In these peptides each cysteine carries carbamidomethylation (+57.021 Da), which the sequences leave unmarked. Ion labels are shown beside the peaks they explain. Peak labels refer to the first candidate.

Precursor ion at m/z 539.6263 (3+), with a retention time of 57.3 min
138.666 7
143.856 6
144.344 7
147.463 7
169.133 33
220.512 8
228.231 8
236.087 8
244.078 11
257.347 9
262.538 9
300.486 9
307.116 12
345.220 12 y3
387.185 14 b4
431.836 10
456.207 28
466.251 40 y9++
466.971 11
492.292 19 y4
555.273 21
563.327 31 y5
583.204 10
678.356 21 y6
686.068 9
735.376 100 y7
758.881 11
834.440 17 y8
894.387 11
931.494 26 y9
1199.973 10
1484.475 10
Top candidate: TGEVLSVPVGDAFLGR
P(correct): 99%
Next best: nothing close
Modified residues: none
Chemical formula: C72H117N19O23
Precursor mass error: +0.1 ppm
Matched intensity: 51%
Backbone bonds with an ion: 8 of 15
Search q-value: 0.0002
Source protein: ATP synthase subunit alpha (atpA, A0R202)
Position in protein: 94-109
Protein's organism: Mycolicibacterium smegmatis
Precursor neutral mass: 1615.857 Da
Order not shown by the fragments: T1-V4, L5-V7, L14-R16

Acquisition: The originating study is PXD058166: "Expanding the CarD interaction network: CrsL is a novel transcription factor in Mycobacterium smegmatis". The sample derives from Mycolicibacterium smegmatis. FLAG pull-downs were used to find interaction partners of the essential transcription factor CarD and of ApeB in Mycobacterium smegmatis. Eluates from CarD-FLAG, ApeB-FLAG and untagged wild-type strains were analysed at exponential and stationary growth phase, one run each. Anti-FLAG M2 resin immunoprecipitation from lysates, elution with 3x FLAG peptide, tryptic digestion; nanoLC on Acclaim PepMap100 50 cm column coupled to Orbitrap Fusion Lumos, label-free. Conditions of this sample: material: cells; genotype: wild type (untagged); time: stationary phase (24 h); medium: Middlebrook 7H9 with 0.2% glycerol and 0.05% Tween 80; extract: anti-FLAG immunoprecipitation eluate. The protein sample was treated with trypsin for digestion. How were the spectra acquired? On Orbitrap Fusion Lumos, using HCD.